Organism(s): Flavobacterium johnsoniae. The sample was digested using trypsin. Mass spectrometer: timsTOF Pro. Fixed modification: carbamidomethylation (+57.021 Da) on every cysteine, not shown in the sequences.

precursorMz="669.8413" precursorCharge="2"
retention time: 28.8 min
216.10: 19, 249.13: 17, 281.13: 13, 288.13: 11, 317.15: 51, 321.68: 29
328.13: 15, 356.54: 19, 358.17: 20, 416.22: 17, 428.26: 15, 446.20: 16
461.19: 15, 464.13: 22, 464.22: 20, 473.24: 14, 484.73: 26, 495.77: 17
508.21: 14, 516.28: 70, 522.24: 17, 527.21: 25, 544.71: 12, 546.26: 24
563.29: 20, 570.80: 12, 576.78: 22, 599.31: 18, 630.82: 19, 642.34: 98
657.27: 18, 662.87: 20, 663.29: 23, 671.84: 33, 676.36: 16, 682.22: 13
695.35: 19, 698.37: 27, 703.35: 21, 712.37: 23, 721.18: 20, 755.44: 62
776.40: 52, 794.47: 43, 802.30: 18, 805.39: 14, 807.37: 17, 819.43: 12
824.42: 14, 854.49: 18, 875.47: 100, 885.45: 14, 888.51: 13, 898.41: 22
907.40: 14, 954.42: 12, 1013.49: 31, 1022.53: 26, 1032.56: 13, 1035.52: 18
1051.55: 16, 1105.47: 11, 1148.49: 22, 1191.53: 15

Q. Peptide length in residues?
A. Peptide length = 13 residues.

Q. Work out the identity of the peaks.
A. 516.28 -> y6, 776.40 -> y8 +IM(ox), 875.47 -> y9 +V, 1022.53 -> y10 +F, 216.10 -> b2 +TN, 317.15 -> b3 +T, 464.22 -> b4 +F, 563.29 -> b5 +V, 676.36 -> b6 +I, 446.20 -> b4-H2O, 546.26 -> b5-NH3, 805.39 -> b7-H2O

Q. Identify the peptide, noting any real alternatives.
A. TNTFVIM(ox)PTGGGK, 0.99

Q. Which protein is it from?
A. DNA helicase RecQ (SAMN05444388_103268, A0A1M5KZ55), residues 36 to 48.

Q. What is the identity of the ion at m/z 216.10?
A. Assignment for m/z 216.10: b2, i.e. the first 2 residues (TN), charge 1+.